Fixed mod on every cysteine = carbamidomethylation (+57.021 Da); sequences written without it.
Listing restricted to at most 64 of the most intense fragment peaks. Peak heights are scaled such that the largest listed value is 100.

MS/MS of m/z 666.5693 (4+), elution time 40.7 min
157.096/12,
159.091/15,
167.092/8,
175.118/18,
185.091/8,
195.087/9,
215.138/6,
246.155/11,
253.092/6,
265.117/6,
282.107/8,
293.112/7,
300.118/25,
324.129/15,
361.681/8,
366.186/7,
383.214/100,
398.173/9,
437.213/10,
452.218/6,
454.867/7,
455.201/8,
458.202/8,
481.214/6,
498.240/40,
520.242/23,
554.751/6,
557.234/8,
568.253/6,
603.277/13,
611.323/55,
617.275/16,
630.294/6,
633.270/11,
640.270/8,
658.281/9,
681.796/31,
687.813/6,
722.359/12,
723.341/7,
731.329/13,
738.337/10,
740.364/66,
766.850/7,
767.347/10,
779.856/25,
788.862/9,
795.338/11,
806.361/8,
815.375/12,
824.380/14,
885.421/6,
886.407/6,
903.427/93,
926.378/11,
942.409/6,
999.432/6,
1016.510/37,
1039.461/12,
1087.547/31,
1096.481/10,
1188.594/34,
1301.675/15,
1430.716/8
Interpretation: PSDWATHMIGHELTALYEIDHAR (confidence 0.99)
Formula: C118H175N33O36S
Theoretical neutral mass: 2662.2598 Da
Precursor error: -4.4 ppm
Matched intensity: 89%
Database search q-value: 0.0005
Protein: Iron-containing alcohol dehydrogenase (Fjoh_0760, A5FLW9)
Position in protein: 259-281
Species: Flavobacterium johnsoniae
Measured neutral mass: 2662.248 Da
Residues the ladder does not order: P1-S2, W4-A5
Assigned peaks:
157.096/12 a2+,
159.091/15 Imm-W,
167.092/8 GH-CO internal,
175.118/18 y1+,
185.091/8 b2+,
195.087/9 GH internal,
215.138/6 LT internal,
246.155/11 y2+,
253.092/6 DH internal,
265.117/6 YE-CO internal,
282.107/8 b3-H2O+,
293.112/7 YE internal,
300.118/25 b3+,
324.129/15 GHE internal,
361.681/8 y6-H2O++,
366.186/7 y3-NH3+,
383.214/100 y3+,
398.173/9 b7++,
437.213/10 IGHE internal,
452.218/6 y7++,
454.867/7 b12+++,
455.201/8 b12+++ M+1,
458.202/8 unknown,
481.214/6 y4-NH3+,
498.240/40 y4+,
520.242/23 unknown,
554.751/6 unknown,
557.234/8 b5+,
568.253/6 unknown,
603.277/13 unknown,
611.323/55 y5+,
617.275/16 b11++,
630.294/6 unknown,
633.270/11 unknown,
640.270/8 b6-H2O+,
658.281/9 b6+,
681.796/31 b12++,
687.813/6 unknown,
722.359/12 y6-H2O+,
723.341/7 y6-NH3+,
731.329/13 unknown,
738.337/10 b13++,
740.364/66 y6+,
766.850/7 unknown,
767.347/10 a7+,
779.856/25 b14-H2O++,
788.862/9 b14++,
795.338/11 b7+,
806.361/8 unknown,
815.375/12 b15-H2O++,
824.380/14 b15++,
885.421/6 y7-H2O+,
886.407/6 y7-NH3+,
903.427/93 y7+,
926.378/11 b8+,
942.409/6 unknown,
999.432/6 unknown,
1016.510/37 y8+,
1039.461/12 b9+,
1087.547/31 y9+,
1096.481/10 b10+,
1188.594/34 y10+,
1301.675/15 y11+,
1430.716/8 y12+

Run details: Sample species: Flavobacterium johnsoniae UW101. Protease used: trypsin. Mass spectrometer used: Orbitrap Fusion Lumos.